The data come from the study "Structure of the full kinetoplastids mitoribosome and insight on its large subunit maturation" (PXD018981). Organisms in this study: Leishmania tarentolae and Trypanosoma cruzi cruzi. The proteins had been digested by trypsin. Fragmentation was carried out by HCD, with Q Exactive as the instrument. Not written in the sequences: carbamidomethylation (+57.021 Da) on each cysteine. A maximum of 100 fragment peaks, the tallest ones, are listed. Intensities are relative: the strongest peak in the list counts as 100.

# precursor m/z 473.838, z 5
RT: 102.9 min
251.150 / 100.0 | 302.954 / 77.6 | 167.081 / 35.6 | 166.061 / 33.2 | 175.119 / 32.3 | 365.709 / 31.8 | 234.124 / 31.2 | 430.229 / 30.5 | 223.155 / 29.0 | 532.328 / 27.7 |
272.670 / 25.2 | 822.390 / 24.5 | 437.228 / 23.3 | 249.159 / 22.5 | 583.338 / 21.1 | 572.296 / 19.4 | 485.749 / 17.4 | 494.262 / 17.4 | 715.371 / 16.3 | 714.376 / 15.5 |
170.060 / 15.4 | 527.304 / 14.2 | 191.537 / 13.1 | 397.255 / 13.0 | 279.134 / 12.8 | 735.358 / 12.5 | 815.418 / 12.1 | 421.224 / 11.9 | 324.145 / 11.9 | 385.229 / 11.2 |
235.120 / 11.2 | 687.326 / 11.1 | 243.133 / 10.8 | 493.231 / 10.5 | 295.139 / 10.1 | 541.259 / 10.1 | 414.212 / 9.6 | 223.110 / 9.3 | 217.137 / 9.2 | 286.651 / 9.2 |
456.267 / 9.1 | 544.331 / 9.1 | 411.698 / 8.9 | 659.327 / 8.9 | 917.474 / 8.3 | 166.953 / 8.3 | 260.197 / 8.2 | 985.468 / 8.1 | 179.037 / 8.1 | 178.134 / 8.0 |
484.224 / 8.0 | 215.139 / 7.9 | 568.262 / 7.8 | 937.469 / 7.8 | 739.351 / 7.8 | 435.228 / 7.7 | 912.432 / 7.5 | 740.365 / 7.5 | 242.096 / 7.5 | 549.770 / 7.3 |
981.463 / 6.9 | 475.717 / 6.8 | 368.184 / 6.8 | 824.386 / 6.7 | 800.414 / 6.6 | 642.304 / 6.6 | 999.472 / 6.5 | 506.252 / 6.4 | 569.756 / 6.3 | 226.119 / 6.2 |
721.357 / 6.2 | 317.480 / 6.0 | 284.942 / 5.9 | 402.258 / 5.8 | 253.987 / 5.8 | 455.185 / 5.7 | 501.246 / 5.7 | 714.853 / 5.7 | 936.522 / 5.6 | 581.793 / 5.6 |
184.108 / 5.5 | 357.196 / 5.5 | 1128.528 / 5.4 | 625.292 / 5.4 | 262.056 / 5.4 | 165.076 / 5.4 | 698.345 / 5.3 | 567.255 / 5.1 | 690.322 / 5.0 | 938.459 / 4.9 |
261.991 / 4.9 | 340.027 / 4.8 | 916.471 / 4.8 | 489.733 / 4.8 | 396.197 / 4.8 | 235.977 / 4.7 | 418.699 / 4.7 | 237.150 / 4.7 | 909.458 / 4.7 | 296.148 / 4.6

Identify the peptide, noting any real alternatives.
LHWSLYHPGASEQEWAAARR
How sure: near certain, 99%
Other contenders: n/a

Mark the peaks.
  251.150 b2
  175.119 y1
  365.709 y6++
  430.229 y7++
  223.155 a2
  272.670 y5++
  437.228 b3
  485.749 y8-NH3++
  494.262 y8++
  527.304 y5-NH3
  421.224 y7-H2O++
  385.229 y3-NH3
  414.212 int(LYH)
  456.267 y4-NH3
  544.331 y5
  937.469 b7
  549.770 y9-H2O++
  800.414 b6
  506.252 b4-H2O
  226.119 int(PGA)
  402.258 y3
  501.246 int(SLYH)
  714.853 y13++
  581.793 b10++
  357.196 y6-NH3++
  237.150 y4++
Likely interfering peptide: QMLETTMWHLK (3+), giving y2 260.197, y3 397.255, y4 583.338, y5 714.376, y6 815.418, y7 916.471